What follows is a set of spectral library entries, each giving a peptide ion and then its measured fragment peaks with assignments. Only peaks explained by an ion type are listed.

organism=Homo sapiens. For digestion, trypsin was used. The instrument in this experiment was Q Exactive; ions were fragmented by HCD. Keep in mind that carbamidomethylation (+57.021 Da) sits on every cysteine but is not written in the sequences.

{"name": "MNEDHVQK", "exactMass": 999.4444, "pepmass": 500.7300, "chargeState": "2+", "x": [101.07,102.06,104.05,110.07,129.10,130.09,147.11,246.09,258.14,374.24,382.13,496.18,511.30,626.32,627.22,726.28,755.37,851.40,869.41], "height": [123,559,900,850,1000,281,620,111,144,101,92,91,155,105,110,127,322,94,509], "ann": ["imm. Q","imm. E","imm. M","imm. H","y1-H2O","y1-NH3","y1","b2","y2-NH3","y3","int. EDH","int. NEDH","y4","y5","b5","b6","y6","y7-H2O","y7"]}
P(correct): 99%

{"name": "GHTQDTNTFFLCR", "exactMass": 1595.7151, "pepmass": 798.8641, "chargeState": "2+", "x": [110.07,120.08,167.09,175.12,195.09,230.11,239.11,278.12,296.14,318.12,335.15,406.18,424.19,448.23,521.21,539.22,595.30,742.37,761.35,770.35,789.86,843.42,957.46,1058.51,1155.53,1173.53,1283.58,1284.57,1301.59,1384.63,1402.64], "height": [116,45,230,93,1000,29,28,133,260,29,63,33,34,82,43,50,89,82,72,57,179,86,103,350,34,320,46,117,474,168,677], "ann": ["imm. H","imm. F","a2","y1","b2","int. TQ","int. HT","b3-H2O","b3","y2-NH3","y2","b4-H2O","b4","y3","b5-H2O","b5","y4","y5","y12-H2O^2","y12^2","prec-H2O^2","y6","y7","y8","y9-H2O","y9","y10-H2O","y10-NH3","y10","y11-H2O","y11"]}
P(correct): 99%

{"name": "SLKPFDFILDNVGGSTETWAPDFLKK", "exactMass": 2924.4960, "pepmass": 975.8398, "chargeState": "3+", "x": [120.08,129.10,147.11,159.09,173.13,201.12,213.09,230.08,242.19,275.21,284.12,329.22,343.16,360.16,473.24,507.22,535.36,601.33,620.31,688.37,733.39,747.44,768.89,818.48,835.43,948.52,1004.56,1045.51,1105.60,1176.63,1234.64,1290.66,1299.15,1335.69,1389.74,1422.73,1461.74,1462.73,1479.75,1536.77,1749.87,1864.91,1977.98], "height": [98,1000,41,129,132,44,44,33,41,64,28,29,45,151,50,127,89,52,112,46,50,448,38,249,102,128,175,50,151,72,80,105,104,74,43,43,50,50,63,274,35,32,30], "ann": ["imm. F","y1-H2O","y1","imm. W","a2","b2","int. PD","int. DN","int. LK","y2","int. APD","b3","int. LDN","int. PFD","int. PDFL","int. PFDF","y4","int. PDFLK","int. PFDFI","b6","int. PFDFIL","y6","y14^2","y7","b7","b8","y8","b19-H2O^2","y9","b10","y10","b11","y23^2","y11","b12","y12","y13-H2O","y13-NH3","y13","y14","y16","y17","y18"]}
P(correct): 99%

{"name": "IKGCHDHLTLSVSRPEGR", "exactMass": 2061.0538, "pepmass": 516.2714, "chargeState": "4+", "x": [110.07,175.12,218.06,232.14,242.19,253.09,355.12,424.70,444.24,451.25,458.24,470.14,488.00,488.25,500.78,535.28,551.30,588.63,588.96,607.63,607.85,650.33,676.37,684.34,733.89,802.42,848.38,910.94], "height": [162,67,61,213,39,94,40,51,94,63,116,55,105,120,168,182,591,63,102,1000,308,569,311,40,217,127,46,42], "ann": ["imm. H","y1","int. GC","y2","b2","int. HD","int. GCH","b7^2","y8^2","y12^3","y4","int. GCHD","y17^4","y17^4 isotope","y9^2","y14^3","y10^2","y15^3","y15^3 isotope","y16^3","y11^2","y17^3","y12^2","y6-NH3","y13^2","y14^2","b7","y16^2"]}
P(correct): 99%

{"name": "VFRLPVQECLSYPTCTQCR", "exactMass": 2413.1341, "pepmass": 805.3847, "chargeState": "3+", "x": [101.07,120.08,133.04,136.08,175.12,199.11,228.13,258.11,290.08,335.15,403.24,420.76,461.70,463.21,485.28,516.33,543.23,564.26,565.30,621.83,656.35,665.35,684.45,712.45,724.28,825.33,840.51,904.37,905.36,922.38,969.55,1085.45,1129.58,1172.48,1214.66,1242.67,1285.57,1311.69,1329.70,1464.76,1492.76], "height": [37,30,59,179,52,29,70,16,32,26,32,24,201,26,45,45,40,47,51,24,31,30,35,90,78,131,105,42,42,1000,131,148,98,204,37,46,49,105,81,83,73], "ann": ["imm. Q","imm. F","imm. C(cam)","imm. Y","y1","int. PT","int. VQ","int. QE","int. EC","y2","b3","b7^2","y7^2","y3","b8^2","b4","y8^2","y4","b9^2","b10^2","b11-H2O^2","b11^2","a6","b6","y5","y6","b7","y7-H2O","y7-NH3","y7","b8","y8","b9","y9","a10","b10","y10","b11-H2O","b11","a12","b12"]}
P(correct): 99%

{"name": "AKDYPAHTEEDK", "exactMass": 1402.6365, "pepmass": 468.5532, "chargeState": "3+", "x": [102.06,110.07,129.10,130.09,136.08,141.10,147.11,169.10,183.11,200.14,231.10,244.13,262.14,315.17,370.66,373.17,379.67,415.19,454.71,463.71,478.23,536.24,545.24,593.76,602.76,621.27,665.29,740.32,758.33,829.37,908.41,926.42], "height": [50,249,1000,132,60,38,164,31,39,63,31,28,109,31,31,36,66,27,64,280,31,56,55,27,45,142,31,30,126,80,36,183], "ann": ["imm. E","imm. H","y1-H2O","y1-NH3","imm. Y","int. PA-CO","y1","int. PA","b2-NH3","b2","int. TE","y2-H2O","y2","b3","y6-H2O^2","y3-H2O","y6^2","y7^2","y8-H2O^2","y8^2","b4","y9-H2O^2","y9^2","y10-H2O^2","y10^2","y5","int. PAHTEE","y6-H2O","y6","y7","y8-H2O","y8"]}
P(correct): 99%